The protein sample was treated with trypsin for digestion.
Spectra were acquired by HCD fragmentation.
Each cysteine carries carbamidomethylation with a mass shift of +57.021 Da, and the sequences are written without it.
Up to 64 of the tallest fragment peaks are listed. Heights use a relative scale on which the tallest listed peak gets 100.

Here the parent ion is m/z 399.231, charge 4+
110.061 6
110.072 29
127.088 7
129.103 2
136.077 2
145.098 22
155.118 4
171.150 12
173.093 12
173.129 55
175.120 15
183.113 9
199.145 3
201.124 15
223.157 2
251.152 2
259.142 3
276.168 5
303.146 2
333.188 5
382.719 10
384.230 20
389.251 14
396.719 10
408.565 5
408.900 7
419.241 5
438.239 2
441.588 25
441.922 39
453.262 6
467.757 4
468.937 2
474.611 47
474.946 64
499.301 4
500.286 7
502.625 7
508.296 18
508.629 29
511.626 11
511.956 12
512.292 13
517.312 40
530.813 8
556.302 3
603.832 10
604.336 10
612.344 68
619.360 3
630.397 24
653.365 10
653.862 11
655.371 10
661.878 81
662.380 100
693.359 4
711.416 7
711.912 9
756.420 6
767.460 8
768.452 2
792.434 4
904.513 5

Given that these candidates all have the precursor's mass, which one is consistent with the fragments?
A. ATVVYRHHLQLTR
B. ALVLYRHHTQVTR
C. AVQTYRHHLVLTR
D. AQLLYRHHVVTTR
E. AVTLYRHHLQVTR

A, i.e. ATVVYRHHLQLTR. Series b and y, matched ions: 17 for A, 4 for B, 4 for C, 3 for D and 5 for E.

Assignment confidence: 99%
Fragment matches:
mz,ion
175.120,y1
276.168,y2
389.251,y3
517.312,y4
630.397,y5
767.460,y6
384.230,y6^2+
904.513,y7
530.813,y8^2+
612.344,y9^2+
408.565,y9^3+
661.878,y10^2+
441.588,y10^3+
711.416,y11^2+
474.611,y11^3+
508.296,y12^3+
173.093,b2
259.142,y2-NH3
499.301,y4-H2O
500.286,y4-NH3
603.832,y9-NH3^2+
653.365,y10-NH3^2+
145.098,a2
171.150,internal VV-CO
173.129,internal TV-CO
183.113,internal TV-H2O
199.145,internal VV
201.124,internal TV
223.157,internal HL-CO
251.152,internal HL
419.241,internal VYR
556.302,internal VYRH
110.072,imm. H
136.077,imm. Y
408.900,y9^3+ isotope
441.922,y10^3+ isotope
474.946,y11^3+ isotope
508.629,y12^3+ isotope
604.336,y9-NH3^2+ isotope
653.862,y10-NH3^2+ isotope
662.380,y10^2+ isotope
711.912,y11^2+ isotope